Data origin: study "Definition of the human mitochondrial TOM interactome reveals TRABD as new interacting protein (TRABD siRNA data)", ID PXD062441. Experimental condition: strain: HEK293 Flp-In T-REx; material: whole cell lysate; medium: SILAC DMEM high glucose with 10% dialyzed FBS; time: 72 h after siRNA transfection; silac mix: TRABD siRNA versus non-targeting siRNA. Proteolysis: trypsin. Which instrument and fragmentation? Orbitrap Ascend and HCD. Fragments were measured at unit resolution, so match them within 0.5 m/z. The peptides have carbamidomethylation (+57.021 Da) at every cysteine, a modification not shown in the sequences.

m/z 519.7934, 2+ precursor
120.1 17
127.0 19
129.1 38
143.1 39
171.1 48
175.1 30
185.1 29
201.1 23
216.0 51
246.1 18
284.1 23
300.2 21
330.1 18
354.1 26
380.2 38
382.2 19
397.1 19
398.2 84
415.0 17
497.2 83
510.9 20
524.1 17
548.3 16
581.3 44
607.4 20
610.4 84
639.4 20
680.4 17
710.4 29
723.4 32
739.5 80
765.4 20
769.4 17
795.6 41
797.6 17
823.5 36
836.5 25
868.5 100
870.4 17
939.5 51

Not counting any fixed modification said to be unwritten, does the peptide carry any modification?
Yes, the peptide bears a heavy SILAC label on R10.

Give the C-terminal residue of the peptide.
It is arginine (R).

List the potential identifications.
VAEELVAAAR[Label:13C(6)15N(4)]
Est. probability: 0.99

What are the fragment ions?
143.1 → a2
171.1 → b2
185.1 → y1
300.2 → b3
380.2 → y4-H2O
398.2 → y4
497.2 → y5
510.9 → parent-H2O^2
610.4 → y6
739.5 → y7
765.4 → b8-H2O
836.5 → b9-H2O
868.5 → y8
939.5 → y9

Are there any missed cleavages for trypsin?
None.

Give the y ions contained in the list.
y1, y4, y5, y6, y7, y8 and y9.

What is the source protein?
Protein phosphatase 1F (PPM1F, P49593), residues 389 to 398.